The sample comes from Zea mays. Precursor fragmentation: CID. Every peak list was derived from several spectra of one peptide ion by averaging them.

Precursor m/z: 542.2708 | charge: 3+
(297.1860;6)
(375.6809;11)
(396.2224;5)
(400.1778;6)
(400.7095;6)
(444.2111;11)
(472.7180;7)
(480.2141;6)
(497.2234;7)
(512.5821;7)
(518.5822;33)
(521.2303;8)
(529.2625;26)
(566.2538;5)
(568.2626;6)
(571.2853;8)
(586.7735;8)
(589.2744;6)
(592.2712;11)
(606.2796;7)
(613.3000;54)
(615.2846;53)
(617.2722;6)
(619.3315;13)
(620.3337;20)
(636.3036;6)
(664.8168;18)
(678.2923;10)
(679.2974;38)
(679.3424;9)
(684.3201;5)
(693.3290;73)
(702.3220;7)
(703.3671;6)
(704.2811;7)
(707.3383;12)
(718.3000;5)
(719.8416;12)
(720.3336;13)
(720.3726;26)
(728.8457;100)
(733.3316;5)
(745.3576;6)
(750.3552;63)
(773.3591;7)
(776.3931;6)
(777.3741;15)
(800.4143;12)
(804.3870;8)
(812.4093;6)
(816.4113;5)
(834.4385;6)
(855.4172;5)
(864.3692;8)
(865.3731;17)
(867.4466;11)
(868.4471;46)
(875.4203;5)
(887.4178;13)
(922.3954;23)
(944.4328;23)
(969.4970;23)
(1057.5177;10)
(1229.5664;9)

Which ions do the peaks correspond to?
{"728.8457": "y14²⁺", "693.3290": "y13²⁺", "750.3552": "y6", "613.3000": "y5", "615.2846": "y11²⁺", "518.5822": "y15³⁺", "529.2625": "y9²⁺", "944.4328": "y8", "664.8168": "y12²⁺", "777.3741": "y15²⁺", "720.3336": "y14-NH3²⁺", "887.4178": "y7", "719.8416": "y14-H2O²⁺", "375.6809": "y6²⁺", "444.2111": "y7²⁺", "1057.5177": "y9", "1229.5664": "y11", "586.7735": "y10²⁺", "472.7180": "y8²⁺", "497.2234": "PAGVGD internal", "606.2796": "y11-H2O²⁺", "568.2626": "b7", "684.3201": "y13-H2O²⁺", "396.2224": "b5", "733.3316": "y6-NH3", "875.4203": "b10"}

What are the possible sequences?
APAGVGDLGHHAGYFR, 0.99